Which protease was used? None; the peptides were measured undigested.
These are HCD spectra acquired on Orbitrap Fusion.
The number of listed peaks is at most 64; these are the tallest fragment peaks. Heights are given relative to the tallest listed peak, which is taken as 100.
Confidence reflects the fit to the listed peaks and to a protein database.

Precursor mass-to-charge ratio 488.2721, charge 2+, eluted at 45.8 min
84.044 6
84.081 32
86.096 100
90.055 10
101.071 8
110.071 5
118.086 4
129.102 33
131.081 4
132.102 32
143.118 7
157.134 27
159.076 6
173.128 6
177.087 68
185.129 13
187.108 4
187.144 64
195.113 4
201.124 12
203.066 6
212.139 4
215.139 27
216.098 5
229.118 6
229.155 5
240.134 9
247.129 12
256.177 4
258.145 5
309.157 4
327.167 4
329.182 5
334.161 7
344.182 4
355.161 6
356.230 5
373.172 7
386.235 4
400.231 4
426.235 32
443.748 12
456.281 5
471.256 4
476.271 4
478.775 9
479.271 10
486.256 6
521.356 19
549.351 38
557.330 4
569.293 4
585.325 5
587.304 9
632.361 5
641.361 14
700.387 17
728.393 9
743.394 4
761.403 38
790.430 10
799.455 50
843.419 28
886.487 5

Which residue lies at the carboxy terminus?
That is alanine (A).

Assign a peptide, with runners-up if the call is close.
TLEKDLVSA
Certainty: 99%

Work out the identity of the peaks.
84.044 immonium E-18, 84.081 immonium K-17, 86.096 immonium L/I, 90.055 y(1), 159.076 y(2)-18, 177.087 y(2), 187.108 internal VS, 187.144 a(2), 201.124 internal DL-28, 215.139 b(2), 229.118 internal DL, 258.145 y(3)-18, 344.182 b(3), 355.161 internal EKD-18, 373.172 internal EKD, 400.231 b(7)^2+, 443.748 b(8)^2+, 456.281 internal KDLV, 479.271 p-18^2+, 486.256 y(5)-18, 569.293 b(5)-18, 587.304 b(5), 632.361 y(6), 700.387 b(6), 743.394 y(7)-18, 761.403 y(7), 799.455 b(7), 886.487 b(8)

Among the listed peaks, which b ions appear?
b2, b3, b5, b6, b7 and b8.

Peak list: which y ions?
y1, y2, y6 and y7.

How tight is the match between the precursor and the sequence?
The theoretical m/z is 488.2715, which gives an error of +1.3 ppm.